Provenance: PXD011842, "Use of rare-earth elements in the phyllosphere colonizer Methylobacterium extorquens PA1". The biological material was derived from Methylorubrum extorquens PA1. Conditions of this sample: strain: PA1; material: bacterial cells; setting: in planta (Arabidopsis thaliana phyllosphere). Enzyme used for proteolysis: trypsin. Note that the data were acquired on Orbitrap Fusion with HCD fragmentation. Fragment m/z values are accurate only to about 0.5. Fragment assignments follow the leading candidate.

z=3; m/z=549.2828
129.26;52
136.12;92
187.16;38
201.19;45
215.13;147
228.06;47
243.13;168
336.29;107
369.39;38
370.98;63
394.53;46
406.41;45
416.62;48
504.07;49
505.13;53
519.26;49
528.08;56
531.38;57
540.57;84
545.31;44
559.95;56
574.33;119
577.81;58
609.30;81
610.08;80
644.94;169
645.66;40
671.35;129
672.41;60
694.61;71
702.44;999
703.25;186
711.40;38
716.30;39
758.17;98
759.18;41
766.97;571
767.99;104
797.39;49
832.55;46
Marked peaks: y5 at 574.33, y9 2+ at 559.95, y10 2+ +V at 609.30, y11 2+ +A at 644.94, y12 2+ +D at 702.44, y13 2+ +E at 766.97, b2 +IE at 243.13, a2 or b4 2+ at 215.13
Sequence: IEDAVREC[+57.0215]VASQLR
Confidence: secure, 99%
Explained intensity: 53% | Backbone bonds with an ion: 6 of 13 | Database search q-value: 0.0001 | Neutral mass: 1644.827 Da